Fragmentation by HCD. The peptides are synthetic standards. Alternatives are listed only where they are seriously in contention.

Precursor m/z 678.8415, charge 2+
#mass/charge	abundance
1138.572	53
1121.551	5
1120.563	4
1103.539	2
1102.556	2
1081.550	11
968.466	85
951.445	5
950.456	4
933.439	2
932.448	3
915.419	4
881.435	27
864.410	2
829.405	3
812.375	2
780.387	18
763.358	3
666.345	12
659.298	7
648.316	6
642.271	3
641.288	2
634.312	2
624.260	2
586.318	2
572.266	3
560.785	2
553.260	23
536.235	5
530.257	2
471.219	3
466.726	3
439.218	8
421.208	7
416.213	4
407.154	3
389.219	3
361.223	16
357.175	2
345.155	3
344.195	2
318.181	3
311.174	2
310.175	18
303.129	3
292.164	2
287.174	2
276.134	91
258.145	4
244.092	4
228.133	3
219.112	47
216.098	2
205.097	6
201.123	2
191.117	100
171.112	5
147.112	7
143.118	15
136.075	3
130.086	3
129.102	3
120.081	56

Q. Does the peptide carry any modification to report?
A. No.

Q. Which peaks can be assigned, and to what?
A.
| m/z | ion |
|---|---|
| 147.112 | y1 +K |
| 310.175 | y2 +Y |
| 439.218 | y3 +E |
| 553.260 | y4 +N |
| 666.345 | y5 +L |
| 780.387 | y6 +N |
| 881.435 | y7 +T |
| 968.466 | y8 +S |
| 1081.550 | y9 +L |
| 1138.572 | y10 +G |
| 219.112 | b2 +AF |
| 276.134 | b3 +G |
| 389.219 | b4 +L |
| 129.102 | y1-H2O |
| 130.086 | y1-NH3 |
| 292.164 | y2-H2O |
| 421.208 | y3-H2O |
| 536.235 | y4-NH3 |
| 763.358 | y6-NH3 |
| 864.410 | y7-NH3 |
| 950.456 | y8-H2O |
| 951.445 | y8-NH3 |
| 1120.563 | y10-H2O |
| 1121.551 | y10-NH3 |
| 560.785 | y10-H2O 2+ |
| 191.117 | a2 |
| 361.223 | a4 |
| 143.118 | int(GL-CO) |
| 171.112 | int(GL) |
| 201.123 | int(LS) |
| 205.097 | int(FG) |
| 216.098 | int(TN) |
| 228.133 | int(NL) |
| 244.092 | int(NE) |
| 258.145 | int(GLS) |
| 303.129 | int(STN) |
| 318.181 | int(FGL) |
| 357.175 | int(LNE) |
| 407.154 | int(NEY) |
| 416.213 | int(LSTN) |
| 471.219 | int(NLNE) |
| 120.081 | immonium F |
| 136.075 | immonium Y |

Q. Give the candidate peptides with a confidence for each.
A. AFGLSTNLNEYK, probability 0.99